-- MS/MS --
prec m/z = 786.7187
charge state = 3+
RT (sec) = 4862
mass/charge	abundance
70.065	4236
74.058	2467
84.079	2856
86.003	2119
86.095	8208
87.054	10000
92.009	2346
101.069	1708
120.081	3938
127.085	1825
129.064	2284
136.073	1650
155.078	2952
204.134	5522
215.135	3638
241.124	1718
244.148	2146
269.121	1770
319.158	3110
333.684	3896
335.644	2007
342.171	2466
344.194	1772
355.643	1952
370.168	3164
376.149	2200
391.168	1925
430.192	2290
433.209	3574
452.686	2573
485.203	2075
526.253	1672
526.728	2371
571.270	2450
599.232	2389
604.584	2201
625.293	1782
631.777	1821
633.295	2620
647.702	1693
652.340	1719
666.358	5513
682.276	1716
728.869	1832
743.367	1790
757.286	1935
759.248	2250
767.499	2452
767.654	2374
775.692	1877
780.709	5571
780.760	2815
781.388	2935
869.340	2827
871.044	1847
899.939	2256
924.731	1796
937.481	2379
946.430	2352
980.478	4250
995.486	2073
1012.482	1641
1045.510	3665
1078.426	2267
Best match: GPNTN[+0.9840]GSQFFITLDAQPHLDGK [0.75]
Measured neutral mass: 2357.134 Da
Explained peaks: 70.065 = imm P, 84.079 = imm K-NH3, 86.095 = imm L/I, 87.054 = imm N, 101.069 = imm Q, 120.081 = imm F, 127.085 = a_2, 204.134 = y_2, 269.121 = b_3, 319.158 = y_3, 333.684 = y_6(2+), 370.168 = b_4, 485.203 = b_5, 666.358 = y_6, 780.709 = precursor-H2O(3+), 937.481 = y_17(2+), 980.478 = y_9, 1045.510 = y_19(2+)

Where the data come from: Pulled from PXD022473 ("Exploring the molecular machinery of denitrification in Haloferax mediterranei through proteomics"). Source species: Haloferax mediterranei ATCC 33500. Sample conditions: strain: R-4 (ATCC 33500); material: membrane fraction (detergent micelles); genotype: wild type; treatment: anaerobic with 50 mM nitrate (denitrifying); time: 6 days anaerobic incubation; medium: 20% salt water with 0.5% yeast extract; extract: Triton X-100 solubilised membrane proteins; method: reversed-phase peptide LC, positive ESI QTOF, Auto MS/MS. enzyme=trypsin. Method used for fragmentation: CID.